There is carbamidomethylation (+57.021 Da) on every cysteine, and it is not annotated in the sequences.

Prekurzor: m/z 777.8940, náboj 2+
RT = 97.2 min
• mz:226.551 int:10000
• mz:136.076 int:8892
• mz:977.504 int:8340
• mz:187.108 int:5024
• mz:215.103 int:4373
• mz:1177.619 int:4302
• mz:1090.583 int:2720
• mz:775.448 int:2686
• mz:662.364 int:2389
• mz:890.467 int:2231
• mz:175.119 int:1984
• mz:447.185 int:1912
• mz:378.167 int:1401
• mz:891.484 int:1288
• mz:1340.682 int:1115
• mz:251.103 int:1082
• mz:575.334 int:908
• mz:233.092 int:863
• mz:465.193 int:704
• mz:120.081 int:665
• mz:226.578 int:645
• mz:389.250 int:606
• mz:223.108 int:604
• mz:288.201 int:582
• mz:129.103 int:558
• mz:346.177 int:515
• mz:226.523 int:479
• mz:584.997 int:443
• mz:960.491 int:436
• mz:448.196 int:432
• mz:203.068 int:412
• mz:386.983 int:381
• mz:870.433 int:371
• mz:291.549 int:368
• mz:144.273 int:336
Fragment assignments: 175.119 y1+, 288.201 y2+, 389.250 y3+, 575.334 y4+, 662.364 y5+, 775.448 y6+, 890.467 y7+, 977.504 y8+, 1090.583 y9+, 1177.619 y10+, 1340.682 y11+, 215.103 b2+, 378.167 b3+, 465.193 b4+, 960.491 y8-NH3+, 447.185 b4-H2O+, 187.108 a2+, 223.108 internal YS-CO, 233.092 internal YS-H2O, 251.103 internal YS, 136.076 immonium Y
What it could be:
* DVYSLSDLSWTLR (almost certain)
Molecular formula: C70H107N17O23
Calculated mass: 1553.7726 Da
Mass error: +0.6 ppm
Explained intensity: 76%
Precursor neutral mass: 1553.773 Da
Cleavage: one end was not made by the enzyme
Order not shown by the fragments: D1-V2

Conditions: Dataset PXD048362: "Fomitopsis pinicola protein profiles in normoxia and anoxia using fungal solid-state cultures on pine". The sample analysed here came from Fomitopsis pinicola. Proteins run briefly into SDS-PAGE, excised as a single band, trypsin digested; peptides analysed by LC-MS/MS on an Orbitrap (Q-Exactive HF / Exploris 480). Proteins were subjected to digestion with trypsin. Note that the instrument was Orbitrap Exploris 480.